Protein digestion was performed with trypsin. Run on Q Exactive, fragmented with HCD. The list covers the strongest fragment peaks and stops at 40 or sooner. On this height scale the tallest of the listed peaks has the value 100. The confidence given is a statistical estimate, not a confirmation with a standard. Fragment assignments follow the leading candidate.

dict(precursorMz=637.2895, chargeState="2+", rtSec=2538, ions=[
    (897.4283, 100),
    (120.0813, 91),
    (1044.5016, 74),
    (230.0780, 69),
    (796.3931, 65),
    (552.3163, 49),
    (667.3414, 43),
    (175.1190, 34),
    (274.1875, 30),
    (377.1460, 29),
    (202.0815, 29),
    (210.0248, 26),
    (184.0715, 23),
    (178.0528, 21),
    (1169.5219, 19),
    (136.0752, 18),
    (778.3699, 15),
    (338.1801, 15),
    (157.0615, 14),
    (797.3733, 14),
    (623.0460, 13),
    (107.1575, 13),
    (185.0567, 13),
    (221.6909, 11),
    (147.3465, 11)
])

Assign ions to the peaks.
120.0813 = F immonium, 136.0752 = Y immonium, 175.1190 = y(1), 202.0815 = a(2), 230.0780 = b(2), 338.1801 = y(2), 377.1460 = b(3), 552.3163 = y(4), 667.3414 = y(5), 778.3699 = y(6)-H2O, 796.3931 = y(6), 897.4283 = y(7), 1044.5016 = y(8)

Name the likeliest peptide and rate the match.
NDFTEDTIYR (confidence 99%)

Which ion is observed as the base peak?
m/z 897.4283 represents y(7), namely the last 7 residues (TEDTIYR), charge 1+.

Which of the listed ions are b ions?
b2 and b3.

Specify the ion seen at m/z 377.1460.
Peak m/z 377.1460 -> b(3): the first 3 residues (NDF), charge 1+.